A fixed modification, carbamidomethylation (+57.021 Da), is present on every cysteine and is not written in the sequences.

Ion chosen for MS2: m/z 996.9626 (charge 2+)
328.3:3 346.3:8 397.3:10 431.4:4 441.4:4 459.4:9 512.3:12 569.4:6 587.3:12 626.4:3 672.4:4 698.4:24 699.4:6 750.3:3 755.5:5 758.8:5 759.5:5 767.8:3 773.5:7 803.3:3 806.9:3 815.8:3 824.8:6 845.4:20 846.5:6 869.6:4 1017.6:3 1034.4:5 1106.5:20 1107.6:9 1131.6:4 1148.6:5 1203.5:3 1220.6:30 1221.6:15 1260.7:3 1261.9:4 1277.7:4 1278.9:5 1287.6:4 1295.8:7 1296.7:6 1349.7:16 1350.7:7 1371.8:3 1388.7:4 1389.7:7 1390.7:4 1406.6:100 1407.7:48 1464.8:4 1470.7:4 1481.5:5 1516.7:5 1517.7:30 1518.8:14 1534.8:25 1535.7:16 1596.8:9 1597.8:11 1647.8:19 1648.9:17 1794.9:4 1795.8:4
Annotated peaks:
m/z 397.3: y3
m/z 512.3: y4
m/z 698.4: y5
m/z 845.4: y6
m/z 1106.5: y8
m/z 1220.6: y9
m/z 1349.7: y10
m/z 1406.6: y11
m/z 1534.8: y12
m/z 767.8: y12(2+)
m/z 1647.8: y13
m/z 1794.9: y14
m/z 346.3: b3
m/z 459.4: b4
m/z 587.3: b5
m/z 773.5: b7
m/z 1148.6: b10
m/z 1295.8: b11
m/z 1596.8: b13
m/z 1203.5: y9-NH3
m/z 1388.7: y11-H2O
m/z 1389.7: y11-NH3
m/z 1516.7: y12-H2O
m/z 1517.7: y12-NH3
m/z 328.3: b3-H2O
m/z 441.4: b4-H2O
m/z 569.4: b5-H2O
m/z 626.4: b6-H2O
m/z 755.5: b7-H2O
m/z 869.6: b8-H2O
m/z 1017.6: b9-NH3
m/z 1131.6: b10-NH3
m/z 1277.7: b11-H2O
m/z 1464.8: b12-NH3
m/z 431.4: a4
m/z 699.4: y5 iso1
m/z 846.5: y6 iso1
m/z 1107.6: y8 iso1
m/z 1221.6: y9 iso1
m/z 1296.7: b11 iso1
m/z 1350.7: y10 iso1
m/z 1390.7: y11-NH3 iso1
m/z 1407.7: y11 iso1
m/z 1518.8: y12-NH3 iso1
m/z 1535.7: y12 iso1
m/z 1597.8: b13 iso1
m/z 1648.9: y13 iso1
m/z 1795.8: y14 iso1
Assignment: TPFLQGENFNFWDSYK
Est. probability: 99%
PTMs: none
From protein: Tryptophan 2,3-dioxygenase (kynA, Q6MM37)
Position in protein: 177-192
Observed mass: 1991.911 Da

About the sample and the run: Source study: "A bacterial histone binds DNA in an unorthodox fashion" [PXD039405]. Sample details: organism: Bdellovibrio bacteriovorus; material: cells; extract: sucrose gradient top fraction (soluble cytosolic proteins); method: LTQ Orbitrap Velos, CID, 120 min stepped gradient. Digestion enzyme: trypsin. Spectra were acquired by CID fragmentation. Fragment masses are of low resolution, good to about 0.5 m/z.